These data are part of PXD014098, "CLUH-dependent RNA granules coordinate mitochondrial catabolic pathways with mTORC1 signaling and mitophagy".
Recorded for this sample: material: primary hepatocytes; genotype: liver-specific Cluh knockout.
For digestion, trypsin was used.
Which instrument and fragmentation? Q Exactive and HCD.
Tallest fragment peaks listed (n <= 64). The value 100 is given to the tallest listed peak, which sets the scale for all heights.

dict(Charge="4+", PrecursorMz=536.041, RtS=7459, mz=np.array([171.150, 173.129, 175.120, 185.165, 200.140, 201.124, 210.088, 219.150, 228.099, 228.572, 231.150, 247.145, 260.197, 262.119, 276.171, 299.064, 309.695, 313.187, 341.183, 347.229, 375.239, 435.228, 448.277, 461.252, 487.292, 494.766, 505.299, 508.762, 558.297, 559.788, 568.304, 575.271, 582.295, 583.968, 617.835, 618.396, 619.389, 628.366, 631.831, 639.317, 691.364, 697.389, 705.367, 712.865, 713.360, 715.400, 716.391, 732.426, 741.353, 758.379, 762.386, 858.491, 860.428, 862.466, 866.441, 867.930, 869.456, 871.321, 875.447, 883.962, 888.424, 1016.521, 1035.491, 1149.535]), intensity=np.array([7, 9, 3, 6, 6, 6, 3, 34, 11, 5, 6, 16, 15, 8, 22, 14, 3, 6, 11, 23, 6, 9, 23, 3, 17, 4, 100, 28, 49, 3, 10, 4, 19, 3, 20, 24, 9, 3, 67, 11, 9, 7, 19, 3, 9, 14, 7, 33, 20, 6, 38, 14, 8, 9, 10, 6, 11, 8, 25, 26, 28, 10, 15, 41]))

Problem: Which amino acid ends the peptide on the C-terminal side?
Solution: Lysine, i.e. K.

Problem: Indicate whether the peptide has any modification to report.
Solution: Nope.

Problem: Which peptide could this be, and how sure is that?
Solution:
1. VFKPETREQFFNLGTSIK - 99%

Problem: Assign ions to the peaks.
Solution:
m/z 260.197: y2
m/z 347.229: y3
m/z 448.277: y4
m/z 505.299: y5
m/z 309.695: y6^2
m/z 732.426: y7
m/z 883.962: y15^2
m/z 247.145: b2
m/z 375.239: b3
m/z 858.491: b7
m/z 558.297: b9^2
m/z 631.831: b10^2
m/z 705.367: b11^2
m/z 762.386: b12^2
m/z 487.292: y5-H2O
m/z 715.400: y7-NH3
m/z 862.466: y8-NH3
m/z 875.447: y15-NH3^2
m/z 219.150: a2
m/z 173.129: internal SI-CO
m/z 201.124: internal SI
m/z 262.119: internal FN
m/z 276.171: internal FK
m/z 741.353: internal PETREQ